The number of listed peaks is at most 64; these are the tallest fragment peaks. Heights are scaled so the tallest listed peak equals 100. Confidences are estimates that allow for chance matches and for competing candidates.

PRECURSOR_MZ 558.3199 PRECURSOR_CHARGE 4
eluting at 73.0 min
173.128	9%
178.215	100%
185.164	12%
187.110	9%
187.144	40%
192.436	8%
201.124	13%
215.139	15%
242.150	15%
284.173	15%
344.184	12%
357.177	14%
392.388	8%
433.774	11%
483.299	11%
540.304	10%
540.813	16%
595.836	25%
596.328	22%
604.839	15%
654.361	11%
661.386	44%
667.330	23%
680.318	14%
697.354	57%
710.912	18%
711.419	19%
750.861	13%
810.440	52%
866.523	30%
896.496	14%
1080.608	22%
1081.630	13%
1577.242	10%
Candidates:
* DLKPENIVLQDVGGK[+114.0429]IIHK (0.90)
Chemical formula: C99H168N28O30; Bond coverage: 8 of 18; Observed mass: 2229.250 Da; Order not fixed by the main ion series: D1-N6, G13-I17, H18-K19
Fragment annotation: 201.124 [a_2]; 242.150 [int. LQ]; 284.173 [y_2]; 357.177 [int. ENI]; 483.299 [y_8^2+]; 540.813 [y_9^2+]; 595.836 [y_10-H2O^2+]; 596.328 [y_10-NH3^2+]; 604.839 [y_10^2+]; 661.386 [y_11^2+]; 697.354 [b_6]; 710.912 [y_12^2+]; 711.419 [y_12^2+ isotope]; 810.440 [b_7]; 866.523 [y_7]; 1080.608 [y_9]

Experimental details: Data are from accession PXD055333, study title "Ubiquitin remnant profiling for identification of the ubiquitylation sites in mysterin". Taxon: Homo sapiens. Sample conditions: strain: HEK293T; material: cells; extract: K-ε-GG ubiquitin remnant peptide enrichment. Proteolysis: trypsin. The mass spectrometer used was Orbitrap Fusion Lumos, with HCD as the fragmentation method.